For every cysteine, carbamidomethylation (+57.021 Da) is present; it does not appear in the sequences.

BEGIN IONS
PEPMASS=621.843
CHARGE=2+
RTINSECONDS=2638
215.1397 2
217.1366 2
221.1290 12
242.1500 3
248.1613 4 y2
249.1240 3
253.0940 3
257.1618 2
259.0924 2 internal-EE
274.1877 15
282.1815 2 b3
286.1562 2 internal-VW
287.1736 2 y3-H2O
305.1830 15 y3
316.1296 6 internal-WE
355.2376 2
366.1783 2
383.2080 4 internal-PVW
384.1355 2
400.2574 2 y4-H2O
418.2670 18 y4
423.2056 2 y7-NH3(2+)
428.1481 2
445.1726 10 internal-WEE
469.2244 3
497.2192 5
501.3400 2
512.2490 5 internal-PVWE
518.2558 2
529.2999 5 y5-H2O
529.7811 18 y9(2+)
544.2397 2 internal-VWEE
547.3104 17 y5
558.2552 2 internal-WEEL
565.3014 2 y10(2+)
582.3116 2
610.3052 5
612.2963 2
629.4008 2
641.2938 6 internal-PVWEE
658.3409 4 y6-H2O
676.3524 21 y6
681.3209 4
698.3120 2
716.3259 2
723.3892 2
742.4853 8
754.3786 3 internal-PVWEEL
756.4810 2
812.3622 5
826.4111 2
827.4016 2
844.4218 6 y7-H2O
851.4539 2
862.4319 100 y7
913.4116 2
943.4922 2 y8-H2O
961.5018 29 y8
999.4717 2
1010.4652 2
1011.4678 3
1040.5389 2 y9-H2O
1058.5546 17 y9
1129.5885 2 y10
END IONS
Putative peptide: LAPVWEELGTK
Match confidence: 99%
Runners-up: nothing close
Modified residues: none
Chemical formula: C58H91N13O17
Share of listed intensity explained: 74%
Bond coverage: 9 of 10
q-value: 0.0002
Taxon: Galleria mellonella
Measured neutral mass: 1241.671 Da

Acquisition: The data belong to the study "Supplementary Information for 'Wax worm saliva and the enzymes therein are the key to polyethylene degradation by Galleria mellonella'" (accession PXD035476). Sample source (organism): Galleria mellonella. Experimental condition: material: saliva; time: larva; medium: beeswax. Digestion protease: trypsin. These spectra were measured on Q Exactive HF.